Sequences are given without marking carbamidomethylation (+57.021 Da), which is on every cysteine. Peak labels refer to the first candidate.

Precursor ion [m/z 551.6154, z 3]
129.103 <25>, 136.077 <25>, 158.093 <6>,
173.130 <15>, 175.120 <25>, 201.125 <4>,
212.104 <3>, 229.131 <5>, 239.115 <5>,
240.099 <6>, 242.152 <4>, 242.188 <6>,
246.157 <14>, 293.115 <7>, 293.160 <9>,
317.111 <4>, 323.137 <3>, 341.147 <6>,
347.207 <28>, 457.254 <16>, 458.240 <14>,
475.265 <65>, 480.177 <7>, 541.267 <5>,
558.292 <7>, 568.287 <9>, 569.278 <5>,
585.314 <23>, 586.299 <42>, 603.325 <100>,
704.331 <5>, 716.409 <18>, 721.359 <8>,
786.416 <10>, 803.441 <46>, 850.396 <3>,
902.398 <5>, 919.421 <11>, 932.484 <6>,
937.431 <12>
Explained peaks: 136.077 = imm. Y, 158.093 = y1-NH3, 173.130 = internal-SI-CO, 175.120 = y1, 201.125 = internal-SI, 229.131 = y2-NH3, 242.152 = internal-IQ, 242.188 = b2, 246.157 = y2, 293.115 = internal-YE, 293.160 = y5-H2O^2+, 317.111 = internal-N[+0.9840]SN, 347.207 = y3, 457.254 = y4-H2O, 458.240 = y4-NH3, 475.265 = y4, 480.177 = internal-N[+0.9840]SNY, 541.267 = b5-NH3, 558.292 = b5, 585.314 = y5-H2O, 586.299 = y5-NH3, 603.325 = y5, 704.331 = b6-NH3, 716.409 = y6, 721.359 = b6, 786.416 = y7-NH3, 803.441 = y7, 850.396 = b7, 919.421 = b8-H2O, 932.484 = y8, 937.431 = b8
Peptide call: LKN[+0.9840]SNYESIQQTAR
Match probability: 0.80
Also possible: LKNSN[+0.9840]YESIQQTAR 0.15
The fragments leave the site open.
Neutral mass: 1651.824 Da

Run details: The sample derives from Homo sapiens. Cleavage enzyme: trypsin. Peptide fragmentation: HCD.